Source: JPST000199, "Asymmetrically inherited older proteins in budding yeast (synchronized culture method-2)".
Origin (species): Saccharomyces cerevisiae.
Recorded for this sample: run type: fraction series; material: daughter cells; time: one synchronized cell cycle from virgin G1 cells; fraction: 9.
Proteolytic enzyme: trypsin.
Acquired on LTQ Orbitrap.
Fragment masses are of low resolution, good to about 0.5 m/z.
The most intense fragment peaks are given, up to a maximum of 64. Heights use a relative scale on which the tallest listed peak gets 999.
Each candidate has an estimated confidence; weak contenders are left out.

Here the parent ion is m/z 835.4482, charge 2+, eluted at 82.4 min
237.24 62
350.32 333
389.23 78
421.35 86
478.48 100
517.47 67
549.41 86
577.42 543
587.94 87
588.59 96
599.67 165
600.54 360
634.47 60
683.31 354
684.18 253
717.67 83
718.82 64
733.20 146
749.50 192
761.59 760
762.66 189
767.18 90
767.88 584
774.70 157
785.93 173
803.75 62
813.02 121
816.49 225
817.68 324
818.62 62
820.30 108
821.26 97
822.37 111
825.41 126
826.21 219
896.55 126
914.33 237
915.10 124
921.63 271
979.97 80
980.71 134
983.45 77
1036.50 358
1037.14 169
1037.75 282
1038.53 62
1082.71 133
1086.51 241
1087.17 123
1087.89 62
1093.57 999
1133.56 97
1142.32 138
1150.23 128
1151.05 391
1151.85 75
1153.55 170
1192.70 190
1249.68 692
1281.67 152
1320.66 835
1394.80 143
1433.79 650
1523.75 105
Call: VHIAGVGDFSVAQIEK
Probability correct: 99%
Not ruled out: none
From protein: Ribosome biogenesis protein BMS1 (BMS1, Q08965)
Taxon: Saccharomyces cerevisiae
Precursor neutral mass: 1668.882 Da
Order not shown by the fragments: none
Fragment annotation: {"b2": 237.24, "b3": 350.32, "y3": 389.23, "b4": 421.35, "y4": 517.47, "a6": 549.41, "b6": 577.42, "y11-H2O 2+": 587.94, "b7": 634.47, "y14 2+": 717.67, "b8": 749.50, "y15 2+": 785.93, "b9": 896.55, "y8": 921.63, "b10": 983.45, "y9": 1036.50, "b11": 1082.71, "y10": 1093.57, "b12": 1153.55, "y11": 1192.70, "y12": 1249.68, "b13": 1281.67, "y13": 1320.66, "b14": 1394.80, "y14": 1433.79, "b15": 1523.75}